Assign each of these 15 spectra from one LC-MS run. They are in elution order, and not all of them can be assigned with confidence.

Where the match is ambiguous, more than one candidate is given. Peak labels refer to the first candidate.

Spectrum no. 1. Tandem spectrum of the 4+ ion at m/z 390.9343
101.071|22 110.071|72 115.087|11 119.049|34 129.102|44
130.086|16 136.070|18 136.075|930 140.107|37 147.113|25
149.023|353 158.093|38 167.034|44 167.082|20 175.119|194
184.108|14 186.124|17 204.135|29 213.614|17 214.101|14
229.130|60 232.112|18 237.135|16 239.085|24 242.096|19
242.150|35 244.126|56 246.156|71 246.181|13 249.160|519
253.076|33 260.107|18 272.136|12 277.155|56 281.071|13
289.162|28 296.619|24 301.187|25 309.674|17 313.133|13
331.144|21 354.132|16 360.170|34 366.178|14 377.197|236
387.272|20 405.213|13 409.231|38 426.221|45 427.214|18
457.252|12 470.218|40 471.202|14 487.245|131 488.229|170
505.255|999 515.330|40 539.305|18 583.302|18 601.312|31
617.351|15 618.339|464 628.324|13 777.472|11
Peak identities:
110.071: H immonium
158.093: y1-17
175.119: y1
213.614: y3(2+)
253.076: a2
272.136: y2-17
281.071: b2
289.162: y2
354.132: b6(2+)
426.221: y3
539.305: y4
Putative IDs:
- C[Pyro-carbamidomethyl]HTTHSMALIHNR [40%]
- another sequence or form [60%]

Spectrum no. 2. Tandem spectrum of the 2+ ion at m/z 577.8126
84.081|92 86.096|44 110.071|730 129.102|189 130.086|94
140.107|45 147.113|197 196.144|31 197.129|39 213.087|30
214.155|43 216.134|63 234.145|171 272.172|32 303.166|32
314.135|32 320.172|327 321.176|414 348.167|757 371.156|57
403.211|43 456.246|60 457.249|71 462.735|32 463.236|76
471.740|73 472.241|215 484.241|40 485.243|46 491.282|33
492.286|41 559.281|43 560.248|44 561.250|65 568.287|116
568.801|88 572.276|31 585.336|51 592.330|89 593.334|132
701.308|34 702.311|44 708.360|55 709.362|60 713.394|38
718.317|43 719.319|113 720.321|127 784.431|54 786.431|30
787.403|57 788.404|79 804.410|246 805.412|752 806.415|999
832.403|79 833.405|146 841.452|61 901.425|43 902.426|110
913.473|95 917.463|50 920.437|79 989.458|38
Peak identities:
86.096: L/I immonium
214.155: a2
272.172: y2
568.801: precursor-18(2+)
585.336: y4
713.394: y5
784.431: y6
913.473: y7
Putative IDs:
- QIEAQEK[Propionyl]PR [35%]
- another sequence or form [65%]

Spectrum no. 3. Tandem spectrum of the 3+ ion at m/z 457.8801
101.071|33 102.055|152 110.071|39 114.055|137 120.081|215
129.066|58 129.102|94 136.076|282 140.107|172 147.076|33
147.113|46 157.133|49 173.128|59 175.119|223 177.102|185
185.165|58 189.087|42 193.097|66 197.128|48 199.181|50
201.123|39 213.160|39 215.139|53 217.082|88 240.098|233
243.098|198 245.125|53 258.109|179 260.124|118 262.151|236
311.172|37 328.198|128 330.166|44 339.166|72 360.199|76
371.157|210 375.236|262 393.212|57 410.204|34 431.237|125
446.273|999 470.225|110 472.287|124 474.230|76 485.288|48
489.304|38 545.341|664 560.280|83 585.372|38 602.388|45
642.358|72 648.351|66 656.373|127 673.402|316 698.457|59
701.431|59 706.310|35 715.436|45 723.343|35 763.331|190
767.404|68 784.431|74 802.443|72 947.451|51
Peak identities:
110.071: H immonium
120.081: F immonium
136.076: Y immonium
175.119: y1
177.102: a2
474.230: y7(2+)
706.310: y5
763.331: y6
947.451: y7
Putative IDs:
- GFGYK[Propionyl]GSC[Carbamidomethyl]FHR [40%]
- another sequence or form [60%]

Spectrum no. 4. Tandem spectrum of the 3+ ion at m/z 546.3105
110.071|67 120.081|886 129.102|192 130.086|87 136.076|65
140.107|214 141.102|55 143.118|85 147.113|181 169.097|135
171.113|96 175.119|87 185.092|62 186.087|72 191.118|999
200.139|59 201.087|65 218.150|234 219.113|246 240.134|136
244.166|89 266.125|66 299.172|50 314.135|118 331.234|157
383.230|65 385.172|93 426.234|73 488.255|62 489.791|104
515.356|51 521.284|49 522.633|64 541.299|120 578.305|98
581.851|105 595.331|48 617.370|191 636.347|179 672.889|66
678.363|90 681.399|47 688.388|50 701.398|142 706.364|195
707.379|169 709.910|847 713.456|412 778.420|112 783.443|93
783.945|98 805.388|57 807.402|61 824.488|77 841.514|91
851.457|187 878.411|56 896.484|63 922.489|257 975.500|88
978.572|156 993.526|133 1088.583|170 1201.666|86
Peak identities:
110.071: H immonium
120.081: F immonium
129.102: y1-18
130.086: y1-17
147.113: y1
186.087: internal-GQ
191.118: a2
200.139: y2-18
218.150: y2
219.113: b2
266.125: internal-HQ
331.234: y3
383.230: internal-PTAI
489.791: y9(2+)
515.356: y5
521.284: internal-QAK[Propionyl]H
522.633: y14(3+)
581.851: y10(2+)
617.370: y11(2+)
672.889: y12-17(2+)
681.399: y12(2+)
709.910: y13(2+)
713.456: y7
783.443: y14(2+)
783.945: y14(2+)+i
824.488: y8-17
841.514: y8
978.572: y9
Putative IDs:
- AFGQAK[Propionyl]HQPTAIIAK [90%]
Precursor mass error: -0.0 ppm

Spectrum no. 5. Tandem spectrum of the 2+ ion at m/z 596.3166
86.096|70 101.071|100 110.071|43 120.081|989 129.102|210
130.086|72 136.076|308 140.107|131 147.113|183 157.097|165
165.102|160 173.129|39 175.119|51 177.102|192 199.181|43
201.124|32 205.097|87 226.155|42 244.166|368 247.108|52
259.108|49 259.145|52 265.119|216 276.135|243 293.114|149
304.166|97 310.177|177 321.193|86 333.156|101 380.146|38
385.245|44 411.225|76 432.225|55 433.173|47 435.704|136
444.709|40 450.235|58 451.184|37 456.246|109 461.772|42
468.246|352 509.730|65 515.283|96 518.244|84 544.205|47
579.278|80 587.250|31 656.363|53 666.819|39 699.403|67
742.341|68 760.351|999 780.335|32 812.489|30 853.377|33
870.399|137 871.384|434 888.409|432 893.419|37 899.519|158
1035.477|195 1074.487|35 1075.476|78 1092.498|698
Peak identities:
86.096: L/I immonium
129.102: y1-18
130.086: y1-17
136.076: Y immonium
147.113: y1
226.155: y2-18
244.166: y2
265.119: a2
293.114: b2
380.146: b3
515.283: y5
699.403: y6
812.489: y7
899.519: y8
Putative IDs:
- YESLK[Propionyl]GVDPK [90%]
Precursor mass error: +0.3 ppm

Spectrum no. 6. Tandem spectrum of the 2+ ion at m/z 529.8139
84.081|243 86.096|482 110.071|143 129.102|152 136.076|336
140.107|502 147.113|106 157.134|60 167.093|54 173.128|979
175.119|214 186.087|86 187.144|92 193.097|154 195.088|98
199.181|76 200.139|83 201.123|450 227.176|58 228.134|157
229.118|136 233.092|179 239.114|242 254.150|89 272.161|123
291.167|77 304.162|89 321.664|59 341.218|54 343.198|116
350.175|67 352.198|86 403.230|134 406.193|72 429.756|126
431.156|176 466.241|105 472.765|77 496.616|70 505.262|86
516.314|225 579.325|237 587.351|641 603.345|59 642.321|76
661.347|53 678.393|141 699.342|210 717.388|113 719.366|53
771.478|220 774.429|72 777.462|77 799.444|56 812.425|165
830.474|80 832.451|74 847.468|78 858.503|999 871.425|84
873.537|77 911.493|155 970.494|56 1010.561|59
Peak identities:
86.096: L/I immonium
173.128: a2
175.119: y1
201.123: b2
229.118: internal-VE
272.161: b5(2+)
304.162: y2
343.198: internal-SK[Propionyl]A
403.230: y3
429.756: y7(2+)
516.314: y4
587.351: y5
771.478: y6
858.503: y7
Putative IDs:
- SISK[Propionyl]ALVER [90%]
Precursor mass error: +0.1 ppm

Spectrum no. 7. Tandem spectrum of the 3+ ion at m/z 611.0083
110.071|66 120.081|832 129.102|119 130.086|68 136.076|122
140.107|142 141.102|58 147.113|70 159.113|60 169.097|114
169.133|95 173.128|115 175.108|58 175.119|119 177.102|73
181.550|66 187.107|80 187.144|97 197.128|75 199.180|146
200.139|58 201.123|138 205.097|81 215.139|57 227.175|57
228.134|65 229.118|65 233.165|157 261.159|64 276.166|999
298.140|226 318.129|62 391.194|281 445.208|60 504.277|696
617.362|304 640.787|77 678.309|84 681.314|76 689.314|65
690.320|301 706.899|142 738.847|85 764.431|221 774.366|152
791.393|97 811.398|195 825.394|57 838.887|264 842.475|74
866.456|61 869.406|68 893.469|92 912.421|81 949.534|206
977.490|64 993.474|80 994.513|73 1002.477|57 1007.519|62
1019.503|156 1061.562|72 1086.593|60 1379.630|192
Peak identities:
110.071: H immonium
120.081: F immonium
129.102: y1-18
130.086: y1-17
136.076: Y immonium
147.113: y1
177.102: a2
205.097: b2
706.899: y12(2+)
842.475: y15(2+)
949.534: y8
1086.593: y9
Putative IDs:
- FGTINIVHPK[Propionyl]LGSYTK [35%]
- another sequence or form [65%]

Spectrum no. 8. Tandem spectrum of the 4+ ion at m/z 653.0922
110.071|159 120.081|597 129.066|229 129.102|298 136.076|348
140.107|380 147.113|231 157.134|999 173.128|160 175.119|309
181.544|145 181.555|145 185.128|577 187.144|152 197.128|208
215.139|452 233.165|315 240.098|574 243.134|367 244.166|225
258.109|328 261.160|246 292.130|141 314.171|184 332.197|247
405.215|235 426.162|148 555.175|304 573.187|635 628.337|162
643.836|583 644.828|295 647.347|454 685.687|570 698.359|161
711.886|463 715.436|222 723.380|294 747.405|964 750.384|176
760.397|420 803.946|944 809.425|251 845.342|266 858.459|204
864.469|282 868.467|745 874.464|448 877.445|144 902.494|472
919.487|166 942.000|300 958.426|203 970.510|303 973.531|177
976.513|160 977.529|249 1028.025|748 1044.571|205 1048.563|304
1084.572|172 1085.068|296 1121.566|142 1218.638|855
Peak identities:
110.071: H immonium
120.081: F immonium
129.066: internal-AG
157.134: a2
175.119: y1
185.128: b2
215.139: internal-LE-28
240.098: internal-EQ-18
243.134: internal-LE
258.109: internal-EQ
314.171: b3
628.337: y16(3+)
647.347: y17(3+)
685.687: y18(3+)
698.359: y6
711.886: y12(2+)
723.380: y19(3+)
747.405: y13(2+)
803.946: y14(2+)
868.467: y15(2+)
942.000: y16(2+)
970.510: y17(2+)
1028.025: y18(2+)
1084.572: y19(2+)
1085.068: y19(2+)+i
Putative IDs:
- ALEQLN[Deamidated]GFELAGRPMK[Propionyl]VGHVTER [90%]
Precursor mass error: -1.3 ppm

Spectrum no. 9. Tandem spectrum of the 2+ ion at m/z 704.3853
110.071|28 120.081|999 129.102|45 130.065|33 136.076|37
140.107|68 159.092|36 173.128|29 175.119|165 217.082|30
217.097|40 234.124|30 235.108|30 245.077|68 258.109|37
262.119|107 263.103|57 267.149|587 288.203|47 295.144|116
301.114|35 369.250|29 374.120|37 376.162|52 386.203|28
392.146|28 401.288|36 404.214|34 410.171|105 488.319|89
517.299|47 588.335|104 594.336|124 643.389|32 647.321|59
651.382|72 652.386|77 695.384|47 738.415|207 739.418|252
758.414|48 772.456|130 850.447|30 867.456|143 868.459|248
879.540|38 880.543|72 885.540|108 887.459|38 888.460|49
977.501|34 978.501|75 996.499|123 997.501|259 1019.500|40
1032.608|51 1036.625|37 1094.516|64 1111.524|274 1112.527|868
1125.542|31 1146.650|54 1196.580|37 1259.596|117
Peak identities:
120.081: F immonium
129.102: y1-18
234.124: a2
262.119: b2
369.250: internal-LK[Propionyl]A
376.162: b3
386.203: y3-18
404.214: y3
517.299: y4
588.335: y5
695.384: precursor-18(2+)
772.456: y6
885.540: y7
1032.608: y8
1146.650: y9
Putative IDs:
- FNNFLK[Propionyl]ALQEK [75%]
- another sequence or form [25%]

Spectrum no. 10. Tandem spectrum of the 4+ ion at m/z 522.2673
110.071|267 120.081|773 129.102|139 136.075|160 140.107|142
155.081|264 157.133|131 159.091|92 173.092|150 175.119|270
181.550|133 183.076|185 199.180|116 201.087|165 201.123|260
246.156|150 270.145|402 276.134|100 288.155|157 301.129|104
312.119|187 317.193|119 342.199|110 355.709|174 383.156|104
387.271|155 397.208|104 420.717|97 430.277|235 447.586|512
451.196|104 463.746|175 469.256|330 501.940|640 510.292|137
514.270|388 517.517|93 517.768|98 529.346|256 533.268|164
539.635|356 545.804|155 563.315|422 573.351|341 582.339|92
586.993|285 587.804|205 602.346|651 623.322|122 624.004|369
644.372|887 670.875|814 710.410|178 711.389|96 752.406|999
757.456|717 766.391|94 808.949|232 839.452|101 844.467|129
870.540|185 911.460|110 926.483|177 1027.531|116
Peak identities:
110.071: H immonium
120.081: F immonium
159.091: W immonium
175.119: y1
355.709: y5(2+)
387.271: y3
420.717: b6(2+)
463.746: y7(2+)
469.256: b3
514.270: y8(2+)
517.517: precursor-18(4+)
517.768: precursor-17(4+)
573.351: y4
582.339: b4
587.804: y9(2+)
623.322: y10(2+)
710.410: y5
711.389: b5
839.452: y6
911.460: b7
926.483: y7
1027.531: y8
Putative IDs:
- FK[Propionyl]HLEEAFTSEHWLVR as its M+1 isotope [90%]

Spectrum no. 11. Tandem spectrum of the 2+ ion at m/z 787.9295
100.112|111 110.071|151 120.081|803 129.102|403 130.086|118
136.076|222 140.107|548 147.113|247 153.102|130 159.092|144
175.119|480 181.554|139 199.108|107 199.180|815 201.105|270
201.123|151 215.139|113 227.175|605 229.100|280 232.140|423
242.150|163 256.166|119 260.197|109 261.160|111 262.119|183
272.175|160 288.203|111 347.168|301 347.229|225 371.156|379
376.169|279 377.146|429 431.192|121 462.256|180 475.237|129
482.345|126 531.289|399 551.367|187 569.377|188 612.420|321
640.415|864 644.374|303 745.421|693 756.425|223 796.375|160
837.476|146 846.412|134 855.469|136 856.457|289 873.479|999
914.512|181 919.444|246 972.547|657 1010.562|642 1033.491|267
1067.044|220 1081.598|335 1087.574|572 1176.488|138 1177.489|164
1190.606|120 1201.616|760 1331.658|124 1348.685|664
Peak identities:
120.081: F immonium
175.119: y1
199.180: a2
215.139: internal-TL
227.175: b2
232.140: y2
261.160: internal-LF
262.119: internal-FN
347.168: y3
377.146: internal-FND
531.289: y4
644.374: y5
745.421: y6
855.469: y7-18
856.457: y7-17
873.479: y7
972.547: y8
1087.574: y9
1201.616: y10
1331.658: y11-17
1348.685: y11
Putative IDs:
- LLFNDVQTLK[Propionyl]DGR [90%]
Precursor mass error: -1.2 ppm

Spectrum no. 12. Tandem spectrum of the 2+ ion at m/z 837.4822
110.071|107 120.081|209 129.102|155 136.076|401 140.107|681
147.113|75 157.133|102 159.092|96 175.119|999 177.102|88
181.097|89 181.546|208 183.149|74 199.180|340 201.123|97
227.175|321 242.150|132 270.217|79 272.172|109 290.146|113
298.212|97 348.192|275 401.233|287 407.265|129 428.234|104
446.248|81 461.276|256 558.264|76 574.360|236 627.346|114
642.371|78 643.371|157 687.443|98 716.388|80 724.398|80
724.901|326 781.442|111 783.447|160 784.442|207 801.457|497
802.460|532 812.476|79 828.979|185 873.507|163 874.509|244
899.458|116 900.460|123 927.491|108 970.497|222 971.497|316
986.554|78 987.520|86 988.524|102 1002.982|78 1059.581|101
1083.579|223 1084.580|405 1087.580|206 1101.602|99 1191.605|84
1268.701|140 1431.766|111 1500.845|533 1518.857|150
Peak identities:
136.076: Y immonium
175.119: y1
199.180: a2
227.175: b2
270.217: internal-K[Propionyl]L-28
290.146: y2
298.212: internal-K[Propionyl]L
348.192: internal-YK[Propionyl]
401.233: y6(2+)
428.234: y3-18
446.248: y3
461.276: internal-LYK[Propionyl]
558.264: y4-17
574.360: b4
687.443: b5
724.398: y11(2+)
783.447: y6-18
801.457: y6
873.507: b7
899.458: y7-17
900.460: y7-17+i
970.497: y8-17
987.520: y8
988.524: y8+i
1083.579: y9-17
Putative IDs:
- LLYK[Propionyl]LADLIERDR [90%]
Precursor mass error: -0.8 ppm

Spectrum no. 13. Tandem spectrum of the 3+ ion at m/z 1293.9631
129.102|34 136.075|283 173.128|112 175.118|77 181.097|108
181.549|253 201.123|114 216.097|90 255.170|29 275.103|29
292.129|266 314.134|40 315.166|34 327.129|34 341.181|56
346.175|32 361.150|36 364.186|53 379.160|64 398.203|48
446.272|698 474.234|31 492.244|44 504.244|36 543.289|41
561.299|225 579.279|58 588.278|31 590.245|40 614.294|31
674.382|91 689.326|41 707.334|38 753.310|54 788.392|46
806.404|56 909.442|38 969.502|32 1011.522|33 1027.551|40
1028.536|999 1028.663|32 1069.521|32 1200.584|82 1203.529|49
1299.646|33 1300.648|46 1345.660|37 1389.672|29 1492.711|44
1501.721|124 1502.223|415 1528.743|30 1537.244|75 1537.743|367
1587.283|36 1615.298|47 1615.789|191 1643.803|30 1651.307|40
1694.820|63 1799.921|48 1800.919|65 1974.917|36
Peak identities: -
Putative IDs: unidentified

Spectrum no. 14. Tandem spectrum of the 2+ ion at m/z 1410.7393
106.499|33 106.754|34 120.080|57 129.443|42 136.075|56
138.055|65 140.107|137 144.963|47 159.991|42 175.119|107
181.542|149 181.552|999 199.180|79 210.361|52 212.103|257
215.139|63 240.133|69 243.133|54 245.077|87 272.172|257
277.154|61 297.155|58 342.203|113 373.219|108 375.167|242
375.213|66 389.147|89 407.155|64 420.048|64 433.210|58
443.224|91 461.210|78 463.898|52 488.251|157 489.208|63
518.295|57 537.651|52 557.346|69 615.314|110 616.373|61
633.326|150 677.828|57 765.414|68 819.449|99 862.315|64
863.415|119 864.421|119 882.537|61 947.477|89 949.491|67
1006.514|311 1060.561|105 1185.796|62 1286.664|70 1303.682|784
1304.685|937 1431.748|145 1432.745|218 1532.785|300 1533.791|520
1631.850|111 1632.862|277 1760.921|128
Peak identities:
120.080: F immonium
175.119: y1
199.180: a2
272.172: y2
342.203: b3
373.219: y3
407.155: internal-DFGS
433.210: internal-LDFG
443.224: internal-SNLQ
615.314: b6-18
633.326: b6
819.449: y6
947.477: b9
1060.561: b10
1286.664: y11-18
1304.685: y11
1432.745: y12
1533.791: y13
1632.862: y14
1760.921: y15
Putative IDs:
- LLDFGSLSNLQVTQPTVGMNFK[Carbamidomethyl]TPR [70%]
- another sequence or form [30%]

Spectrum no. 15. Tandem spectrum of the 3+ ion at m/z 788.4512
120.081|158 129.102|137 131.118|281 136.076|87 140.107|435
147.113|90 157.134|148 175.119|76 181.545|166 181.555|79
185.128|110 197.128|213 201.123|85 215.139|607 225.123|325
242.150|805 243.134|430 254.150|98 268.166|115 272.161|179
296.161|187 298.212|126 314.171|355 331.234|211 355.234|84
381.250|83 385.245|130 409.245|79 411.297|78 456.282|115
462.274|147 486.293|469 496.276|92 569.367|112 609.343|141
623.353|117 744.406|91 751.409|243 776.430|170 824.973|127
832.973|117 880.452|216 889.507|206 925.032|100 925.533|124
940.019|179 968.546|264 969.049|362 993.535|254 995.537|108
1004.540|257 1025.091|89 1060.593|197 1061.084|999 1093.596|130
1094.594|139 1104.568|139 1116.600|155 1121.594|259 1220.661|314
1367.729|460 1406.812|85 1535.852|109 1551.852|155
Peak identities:
120.081: F immonium
129.102: y1-18
147.113: y1
157.134: internal-LA-28
185.128: internal-LA
201.123: internal-LS
215.139: a2
225.123: b2-18
242.150: internal-QL
243.134: b2
254.150: internal-ALS-18
272.161: internal-ALS
296.161: b3-18
298.212: internal-LK[Propionyl]
314.171: b3
385.245: internal-LALS
409.245: b4-18
411.297: internal-LLK[Propionyl]
486.293: y4
496.276: b5-18
623.353: y5
751.409: y7
776.430: y13(2+)
832.973: y14(2+)
880.452: y8
889.507: y15(2+)
925.032: y16(2+)
925.533: y16(2+)+i
968.546: y17(2+)
969.049: y17(2+)+i
993.535: y9
1025.091: y18(2+)
1104.568: y10-17
1121.594: y10
1220.661: y11
1367.729: y12
1551.852: y13
Putative IDs:
- ELALSALLK[Propionyl]FVQLEGAHPLEK as its M+1 isotope [90%]

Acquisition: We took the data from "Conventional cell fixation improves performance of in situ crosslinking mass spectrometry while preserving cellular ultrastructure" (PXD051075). Species in the dataset: Escherichia coli and Homo sapiens. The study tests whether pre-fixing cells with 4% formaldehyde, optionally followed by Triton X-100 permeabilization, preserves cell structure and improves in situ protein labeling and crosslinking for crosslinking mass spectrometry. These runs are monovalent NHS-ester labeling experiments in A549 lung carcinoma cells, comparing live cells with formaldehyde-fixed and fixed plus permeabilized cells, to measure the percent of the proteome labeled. The sample: strain: A549; material: cells; treatment: 4% formaldehyde fixation; dose: 1 mM labeling reagent; time: 30 min labeling; medium: Ham's F-12K with 10% FBS. The sample was digested using trypsin. Fragmentation: HCD; instrument: Orbitrap Eclipse.